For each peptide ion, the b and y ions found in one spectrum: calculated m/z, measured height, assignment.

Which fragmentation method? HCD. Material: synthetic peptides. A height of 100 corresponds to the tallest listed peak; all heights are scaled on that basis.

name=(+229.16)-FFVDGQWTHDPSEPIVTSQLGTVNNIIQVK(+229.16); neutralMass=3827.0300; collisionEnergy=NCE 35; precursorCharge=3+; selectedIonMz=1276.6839
mz;norm. int.;Ion
376.276;100;y1
377.239;13;b1
475.344;51;y2
603.403;56;y3
623.375;21;b3
674.338;14;b9(2+)
716.487;68;y4
731.851;94;b10(2+)
738.402;70;b4
795.424;14;b5
823.894;15;b12(2+)
888.415;43;b13(2+)
923.482;49;b6
936.941;26;b14(2+)
943.614;14;y6
993.483;56;b15(2+)
1043.018;21;b16(2+)
1057.657;47;y7
1109.562;32;b7
1156.725;20;y8
1201.087;14;b19(2+)
1210.609;35;b8
1314.794;45;y10
1427.878;23;y11
1462.695;76;b10
1775.823;15;b13
END

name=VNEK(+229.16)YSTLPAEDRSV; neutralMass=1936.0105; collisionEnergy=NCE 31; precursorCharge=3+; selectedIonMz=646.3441
mz;norm. int.;Ion
214.119;6;b2
343.161;2;b3
350.713;7;b4(2+)
361.219;5;y3
387.193;38;y7(2+)
432.245;2;b5(2+)
443.735;3;y8(2+)
475.761;1;b6(2+)
476.246;7;y4
526.285;2;b7(2+)
582.827;2;b8(2+)
605.289;8;y5
676.326;11;y6
700.419;6;b4
773.379;100;y7
797.936;2;y12(2+)
862.457;5;y13(2+)
863.482;4;b5
886.463;9;y8
919.478;2;y14(2+)
950.514;2;b6
987.511;12;y9
1051.562;7;b7
1074.543;9;y10
1164.646;8;b8
1237.606;3;y11
END

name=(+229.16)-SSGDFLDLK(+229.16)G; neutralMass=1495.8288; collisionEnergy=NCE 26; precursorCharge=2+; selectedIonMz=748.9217
mz;norm. int.;Ion
317.202;11;b1
404.234;6;b2
433.297;13;y2
461.256;3;b3
546.381;100;y3
576.283;67;b4
661.408;13;y4
711.406;65;b9(2+)
723.351;10;b5
774.492;8;y5
836.435;11;b6
921.561;53;y6
951.462;90;b7
1036.588;4;y7
1064.546;8;b8
1093.609;6;y8
1180.641;12;y9
END

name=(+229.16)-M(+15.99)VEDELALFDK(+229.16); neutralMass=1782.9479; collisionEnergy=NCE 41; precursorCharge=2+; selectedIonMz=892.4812
mz;norm. int.;Ion
376.276;100;y1
377.206;13;b1
476.274;2;b2
491.303;22;y2
605.317;2;b3
638.371;27;y3
720.344;3;b4
751.455;19;y4
822.492;16;y5
849.386;5;b5
935.576;7;y6
962.470;2;b6
1033.507;2;b7
1064.619;8;y7
1179.646;3;y8
1308.688;2;y9
1407.757;2;y10
END

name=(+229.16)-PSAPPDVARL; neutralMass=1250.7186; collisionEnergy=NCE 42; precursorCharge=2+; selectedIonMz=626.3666
mz;norm. int.;Ion
132.102;4;y1
288.203;6;y2
327.223;6;b1
359.240;7;y3
414.255;46;b2
458.309;100;y4
485.292;87;b3
560.819;7;b9(2+)
573.336;4;y5
582.345;9;b4
670.388;6;y6
679.398;1;b5
767.441;31;y7
794.425;69;b6
838.478;7;y8
893.493;7;b7
925.510;8;y9
964.530;9;b8
END

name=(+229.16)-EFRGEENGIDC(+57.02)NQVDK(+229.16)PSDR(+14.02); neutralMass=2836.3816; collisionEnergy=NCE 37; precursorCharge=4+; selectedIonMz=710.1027
mz;norm. int.;Ion
189.135;58;y1
331.695;6;b3(2+)
359.213;9;b1
360.206;3;b4(2+)
423.256;100;y5(2+)
424.727;9;b5(2+)
480.769;7;y6(2+)
488.246;24;y4
489.248;16;b6(2+)
506.281;4;b2
530.303;7;y7(2+)
546.270;9;b7(2+)
574.780;16;b8(2+)
594.333;4;y8(2+)
631.322;14;b9(2+)
651.354;3;y9(2+)
688.836;65;b10(2+)
731.370;26;y10(2+)
768.851;11;b11(2+)
784.055;8;b16(3+)
788.883;19;y11(2+)
825.873;12;b12(2+)
827.066;8;y19(3+)
845.504;4;y5
873.936;8;y13(2+)
883.759;23;b19(3+)
889.902;8;b13(2+)
930.957;7;y14(2+)
939.436;7;b14(2+)
996.950;27;b15(2+)
1261.637;4;b9
END

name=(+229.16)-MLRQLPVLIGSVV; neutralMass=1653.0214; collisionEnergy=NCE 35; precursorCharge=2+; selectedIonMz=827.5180
mz;norm. int.;Ion
217.155;10;y2
361.211;5;b1
474.292;2;y5
484.799;13;b6(2+)
534.333;46;b7(2+)
590.874;100;y11(2+)
647.418;51;y12(2+)
675.928;67;b10(2+)
719.444;67;b11(2+)
758.454;4;b4
768.979;13;b12(2+)
871.539;9;b5
1067.660;13;b7
1180.741;25;y11
1293.828;8;y12
1350.849;6;b10
1437.881;6;b11
END

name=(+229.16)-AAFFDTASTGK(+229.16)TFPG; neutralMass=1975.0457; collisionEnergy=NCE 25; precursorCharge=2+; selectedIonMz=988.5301
mz;norm. int.;Ion
173.092;1;y2
301.207;6;b1
372.244;7;b2
519.313;6;b3
666.381;5;b4
778.430;13;b11(2+)
781.408;20;b5
828.953;22;b12(2+)
835.488;4;y6
882.456;3;b6
902.488;100;b13(2+)
936.535;3;y7
951.014;2;b14(2+)
953.493;4;b7
1023.567;7;y8
1040.525;2;b8
1094.604;3;y9
1195.652;12;y10
1310.679;3;y11
1457.747;3;y12
1604.816;2;y13
END